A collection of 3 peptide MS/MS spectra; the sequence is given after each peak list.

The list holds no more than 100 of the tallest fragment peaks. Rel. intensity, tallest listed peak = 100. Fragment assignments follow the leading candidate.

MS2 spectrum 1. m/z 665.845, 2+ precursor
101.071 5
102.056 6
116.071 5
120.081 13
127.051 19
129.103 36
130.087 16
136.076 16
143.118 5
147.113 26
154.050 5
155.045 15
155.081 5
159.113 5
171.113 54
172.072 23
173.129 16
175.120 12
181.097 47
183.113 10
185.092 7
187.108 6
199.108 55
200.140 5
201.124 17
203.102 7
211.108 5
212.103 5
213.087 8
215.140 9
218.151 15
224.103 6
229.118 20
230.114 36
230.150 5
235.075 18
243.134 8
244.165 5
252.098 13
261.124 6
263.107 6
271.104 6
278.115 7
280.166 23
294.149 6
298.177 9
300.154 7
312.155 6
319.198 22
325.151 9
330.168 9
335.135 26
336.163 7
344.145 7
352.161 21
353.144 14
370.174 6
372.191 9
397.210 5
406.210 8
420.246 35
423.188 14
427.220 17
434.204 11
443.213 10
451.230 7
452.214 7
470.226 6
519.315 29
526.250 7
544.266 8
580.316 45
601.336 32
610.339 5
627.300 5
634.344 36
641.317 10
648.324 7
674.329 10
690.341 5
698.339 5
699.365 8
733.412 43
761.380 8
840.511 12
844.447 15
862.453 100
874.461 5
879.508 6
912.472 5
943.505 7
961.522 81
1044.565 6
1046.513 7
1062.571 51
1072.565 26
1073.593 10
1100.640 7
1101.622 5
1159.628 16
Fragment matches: 147.113 = y1; 218.151 = y2; 319.198 = y3; 420.246 = y4; 519.315 = y5; 634.344 = y6; 733.412 = y7; 862.453 = y8; 961.522 = y9; 1062.571 = y10; 1159.628 = y11; 580.316 = y11++; 172.072 = b2; 370.174 = b4; 129.103 = y1-H2O; 130.087 = y1-NH3; 200.140 = y2-H2O; 201.124 = y2-NH3; 844.447 = y8-H2O; 943.505 = y9-H2O; 1044.565 = y10-H2O; 155.045 = b2-NH3; 252.098 = b3-NH3; 352.161 = b4-H2O; 353.144 = b4-NH3; 451.230 = b5-H2O; 452.214 = b5-NH3; 171.113 = internal-PT-CO; 181.097 = internal-PT-H2O; 185.092 = internal-TT-H2O; 199.108 = internal-PT; 203.102 = internal-TT; 211.108 = internal-VE-H2O; 212.103 = internal-NP; 229.118 = internal-VE; 280.166 = internal-PTV-H2O; 298.177 = internal-PTV; 312.155 = internal-TVE-H2O; 330.168 = internal-TVE; 344.145 = internal-EVD; 427.220 = internal-PTVE; 443.213 = internal-VEVD; 641.317 = internal-PTVEVD; 102.056 = immonium E
Candidate peptides:
* GNPTVEVDVTTAK 99%

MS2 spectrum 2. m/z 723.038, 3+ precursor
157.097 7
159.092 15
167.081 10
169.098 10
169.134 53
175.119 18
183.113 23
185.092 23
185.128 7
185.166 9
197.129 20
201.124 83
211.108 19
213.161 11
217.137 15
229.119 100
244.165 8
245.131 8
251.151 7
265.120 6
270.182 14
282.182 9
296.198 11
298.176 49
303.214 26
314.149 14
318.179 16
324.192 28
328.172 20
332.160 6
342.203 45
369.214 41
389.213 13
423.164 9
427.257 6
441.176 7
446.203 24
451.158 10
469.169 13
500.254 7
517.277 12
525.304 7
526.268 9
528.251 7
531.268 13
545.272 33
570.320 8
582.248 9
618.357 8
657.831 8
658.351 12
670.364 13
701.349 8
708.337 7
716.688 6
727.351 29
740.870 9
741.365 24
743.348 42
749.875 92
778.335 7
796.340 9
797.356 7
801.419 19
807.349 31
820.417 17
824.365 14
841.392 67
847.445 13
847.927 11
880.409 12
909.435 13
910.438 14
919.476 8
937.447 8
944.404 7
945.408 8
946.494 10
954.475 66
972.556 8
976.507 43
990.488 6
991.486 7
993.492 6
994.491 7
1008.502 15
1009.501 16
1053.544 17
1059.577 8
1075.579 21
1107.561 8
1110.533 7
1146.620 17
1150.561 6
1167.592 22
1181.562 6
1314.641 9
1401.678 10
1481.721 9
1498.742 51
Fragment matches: 318.179 = y3; 389.213 = y4; 526.268 = y5; 727.351 = y8; 841.392 = y9; 954.475 = y10; 1053.544 = y11; 1167.592 = y12; 1314.641 = y13; 657.831 = y13++; 1401.678 = y14; 701.349 = y14++; 1498.742 = y15; 749.875 = y15++; 847.927 = y17++; 229.119 = b2; 342.203 = b3; 824.365 = y9-NH3; 937.447 = y10-NH3; 1150.561 = y12-NH3; 1481.721 = y15-NH3; 740.870 = y15-H2O++; 741.365 = y15-NH3++; 211.108 = b2-H2O; 324.192 = b3-H2O; 201.124 = a2; 157.097 = internal-PS-CO; 167.081 = internal-PS-H2O; 169.134 = internal-PV-CO; 185.092 = internal-PS; 185.166 = internal-VI-CO; 197.129 = internal-PV; 213.161 = internal-VI; 217.137 = internal-IM-CO; 245.131 = internal-IM; 314.149 = internal-PSF-H2O; 332.160 = internal-PSF; 446.203 = internal-PSFN; 545.272 = internal-PSFNV
Candidate peptides:
* EVIMPVPSFNVINGGSHAGNK 99%

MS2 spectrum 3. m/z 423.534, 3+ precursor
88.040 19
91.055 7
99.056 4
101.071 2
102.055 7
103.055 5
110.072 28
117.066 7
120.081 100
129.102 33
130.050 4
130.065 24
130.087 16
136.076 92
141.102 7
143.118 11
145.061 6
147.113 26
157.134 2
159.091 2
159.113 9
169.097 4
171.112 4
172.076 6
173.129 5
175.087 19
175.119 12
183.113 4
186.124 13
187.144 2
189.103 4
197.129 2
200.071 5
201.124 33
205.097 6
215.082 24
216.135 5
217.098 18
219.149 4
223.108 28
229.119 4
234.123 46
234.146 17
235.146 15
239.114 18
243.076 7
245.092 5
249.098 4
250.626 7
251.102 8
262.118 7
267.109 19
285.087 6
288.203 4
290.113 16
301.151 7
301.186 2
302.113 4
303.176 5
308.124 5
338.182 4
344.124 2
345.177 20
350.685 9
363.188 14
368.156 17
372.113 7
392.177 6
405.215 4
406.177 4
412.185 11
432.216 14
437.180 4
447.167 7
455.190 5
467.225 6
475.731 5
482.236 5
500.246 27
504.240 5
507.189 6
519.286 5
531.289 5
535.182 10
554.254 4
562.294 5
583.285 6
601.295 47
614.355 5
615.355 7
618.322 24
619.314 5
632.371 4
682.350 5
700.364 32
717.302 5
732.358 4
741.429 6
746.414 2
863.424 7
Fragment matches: 147.113 = y1; 234.146 = y2; 363.188 = y3; 500.246 = y4; 250.626 = y4++; 601.295 = y5; 301.151 = y5++; 700.364 = y6; 350.685 = y6++; 863.424 = y7; 432.216 = y7++; 475.731 = y8++; 504.240 = y9++; 262.118 = b2; 406.177 = b4; 129.102 = y1-H2O; 130.087 = y1-NH3; 216.135 = y2-H2O; 345.177 = y3-H2O; 482.236 = y4-H2O; 583.285 = y5-H2O; 682.350 = y6-H2O; 467.225 = y8-NH3++; 245.092 = b2-NH3; 302.113 = b3-NH3; 234.123 = a2; 117.066 = internal-GS-CO; 145.061 = internal-GS; 173.129 = internal-VT-CO; 183.113 = internal-VT-H2O; 201.124 = internal-VT; 205.097 = internal-FG; 223.108 = internal-SY-CO; 239.114 = internal-TH; 249.098 = internal-HE-H2O; 251.102 = internal-SY; 267.109 = internal-HE; 290.113 = internal-GSY-H2O; 308.124 = internal-GSY; 338.182 = internal-VTH; 368.156 = internal-THE; 455.190 = internal-FGSY; 102.055 = immonium E; 110.072 = immonium H; 120.081 = immonium F; 136.076 = immonium Y
Candidate peptides:
* NFGSYVTHESK 99%

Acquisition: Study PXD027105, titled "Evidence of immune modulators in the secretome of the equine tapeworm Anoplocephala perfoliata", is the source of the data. Adult equine tapeworms were maintained in vitro and their secretome was fractionated by size exclusion chromatography into extracellular vesicles (EVs) and EV-depleted excretory-secretory products (ESP). Proteomics profiled whole EVs, trypsin-shaved EV surface proteins and EV-depleted ESP to identify putative immune modulators, searched against a new de novo transcriptome. Culture supernatant (DMEM, 39 °C, 5 h) centrifuged, filtered, concentrated, SEC-purified into EVs and EV-depleted ESP; EV surface shaved with trypsin (gel-free); EVs/ESP run on 1D SDS-PAGE, gel slices in-gel digested; nanoLC-MS/MS on Q Exactive HF. The sample: organism: Anoplocephala perfoliata; material: excretory-secretory products (culture supernatant of adult worms); medium: supplemented DMEM; time: 5 h in vitro maintenance. Proteins were digested with trypsin. Note that the instrument was Q Exactive HF.